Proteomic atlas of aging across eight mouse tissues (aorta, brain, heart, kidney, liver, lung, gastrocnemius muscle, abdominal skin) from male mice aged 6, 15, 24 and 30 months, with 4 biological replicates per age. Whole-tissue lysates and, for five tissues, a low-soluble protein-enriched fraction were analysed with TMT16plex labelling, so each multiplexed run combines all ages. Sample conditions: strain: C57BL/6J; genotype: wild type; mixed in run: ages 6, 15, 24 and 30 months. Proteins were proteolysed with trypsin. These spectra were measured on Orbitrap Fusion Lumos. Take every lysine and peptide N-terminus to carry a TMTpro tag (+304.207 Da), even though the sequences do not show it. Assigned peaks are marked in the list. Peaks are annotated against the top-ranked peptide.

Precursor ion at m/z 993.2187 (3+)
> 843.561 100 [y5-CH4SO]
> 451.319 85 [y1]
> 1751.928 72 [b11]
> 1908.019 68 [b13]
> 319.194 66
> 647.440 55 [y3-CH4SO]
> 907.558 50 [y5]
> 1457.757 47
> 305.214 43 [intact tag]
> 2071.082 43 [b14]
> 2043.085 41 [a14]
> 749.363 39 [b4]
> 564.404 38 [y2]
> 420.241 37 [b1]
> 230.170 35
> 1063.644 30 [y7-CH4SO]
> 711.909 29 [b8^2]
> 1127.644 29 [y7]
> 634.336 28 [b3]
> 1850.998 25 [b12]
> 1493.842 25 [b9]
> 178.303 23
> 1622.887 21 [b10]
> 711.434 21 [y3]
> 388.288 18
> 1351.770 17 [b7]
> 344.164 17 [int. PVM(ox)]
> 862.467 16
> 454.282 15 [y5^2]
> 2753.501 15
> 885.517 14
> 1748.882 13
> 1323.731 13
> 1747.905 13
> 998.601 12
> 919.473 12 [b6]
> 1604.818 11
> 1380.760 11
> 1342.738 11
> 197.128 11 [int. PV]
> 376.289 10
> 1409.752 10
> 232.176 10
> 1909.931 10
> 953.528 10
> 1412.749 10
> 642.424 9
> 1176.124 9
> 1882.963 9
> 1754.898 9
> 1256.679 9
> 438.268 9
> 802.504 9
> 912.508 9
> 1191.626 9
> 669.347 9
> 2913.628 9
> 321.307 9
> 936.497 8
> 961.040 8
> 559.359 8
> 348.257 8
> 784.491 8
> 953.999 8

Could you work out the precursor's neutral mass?
Neutral mass = 3 × (m/z − 1.00728) = 2976.634 Da.

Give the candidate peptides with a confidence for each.
DVDDGLKAAEEVGYPVM(ox)IK
Confidence: 99%

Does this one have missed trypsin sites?
Yes: after K7 (1 in all).